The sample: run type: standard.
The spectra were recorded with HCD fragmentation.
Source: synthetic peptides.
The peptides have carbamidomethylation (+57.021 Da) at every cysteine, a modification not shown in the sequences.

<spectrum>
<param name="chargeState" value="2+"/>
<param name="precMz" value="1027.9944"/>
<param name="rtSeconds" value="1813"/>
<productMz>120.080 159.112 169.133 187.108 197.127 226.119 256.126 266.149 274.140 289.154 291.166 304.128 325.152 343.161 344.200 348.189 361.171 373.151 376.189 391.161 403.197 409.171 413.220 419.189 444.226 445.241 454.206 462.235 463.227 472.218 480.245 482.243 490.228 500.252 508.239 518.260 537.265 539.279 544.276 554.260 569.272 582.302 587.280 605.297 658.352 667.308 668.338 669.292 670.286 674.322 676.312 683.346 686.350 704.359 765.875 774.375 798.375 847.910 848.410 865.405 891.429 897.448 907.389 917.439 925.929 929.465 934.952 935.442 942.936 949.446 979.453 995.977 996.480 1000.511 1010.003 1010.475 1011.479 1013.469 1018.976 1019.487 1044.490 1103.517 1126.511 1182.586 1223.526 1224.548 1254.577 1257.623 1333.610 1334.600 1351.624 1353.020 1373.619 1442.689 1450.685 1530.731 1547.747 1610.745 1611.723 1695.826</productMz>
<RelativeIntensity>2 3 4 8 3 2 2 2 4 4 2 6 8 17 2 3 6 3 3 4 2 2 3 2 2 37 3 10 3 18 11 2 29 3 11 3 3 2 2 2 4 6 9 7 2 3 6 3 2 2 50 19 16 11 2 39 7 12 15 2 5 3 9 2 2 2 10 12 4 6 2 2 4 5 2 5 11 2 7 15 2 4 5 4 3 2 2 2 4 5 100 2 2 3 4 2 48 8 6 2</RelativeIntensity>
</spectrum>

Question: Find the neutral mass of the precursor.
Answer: Taking the proton mass 1.00728 off the m/z and then multiplying by 2 gives 2053.974 Da.

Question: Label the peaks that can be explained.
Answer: y13 (1351.62) | y13++ (676.31) | y15 (1547.75) | y15++ (774.38) | y5 (445.24) | b5-H2O (490.23) | y7 (683.35) | b4-H2O (343.16) | b7-H2O (686.35) | y16++ iso1 (848.41) | precursor-NH3++ (1019.49) | y16++ (847.91) | b5 (508.24) | a5 (480.25) | y10 (1011.48) | b7 (704.36) | y18++ (934.95) | b6-H2O (587.28) | b2 (187.11) | b15 (1610.75) | b6 (605.30) | y8 (798.38) | precursor-H2O++ (1018.98) | y6 (582.30) | b4 (361.17) | y13-NH3 (1334.60) | y11 (1126.51) | y17++ (891.43) | int. PV-CO (169.13) | y13-H2O (1333.61) | y14 (1450.69) | b3 (274.14) | a2 (159.11) | int. PV (197.13) | y9 (897.45) | y13-H2O++ (667.31) | int. PVPQD (537.27) | y4 (348.19) | y12 (1254.58) | imm. F (120.08) | y15-NH3++ (765.88) | y3 (291.17) | int. PQDNV (554.26) | y15-NH3 (1530.73) | b10 (1044.49) | y18-H2O++ (925.93) | b12 (1257.62) | int. FPV (344.20) | b3-H2O (256.13) | b9 (929.47) | int. PQ (226.12)

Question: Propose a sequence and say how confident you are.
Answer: SVSSFPVPQDNVDTHPGSGK
Match confidence: 0.99
Alternative assignments: none found

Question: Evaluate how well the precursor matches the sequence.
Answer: +1.8 ppm, based on a calculated m/z of 1027.9925.

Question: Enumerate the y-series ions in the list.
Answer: y3, y4, y5, y6, y7, y8, y9, y10, y11, y12, y13, y14, y15, y16, y17 and y18.

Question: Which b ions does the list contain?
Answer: b2, b3, b4, b5, b6, b7, b9, b10, b12 and b15.

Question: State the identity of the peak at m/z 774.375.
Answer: m/z 774.375 = y15++; the last 15 residues (PVPQDNVDTHPGSGK), charge 2+.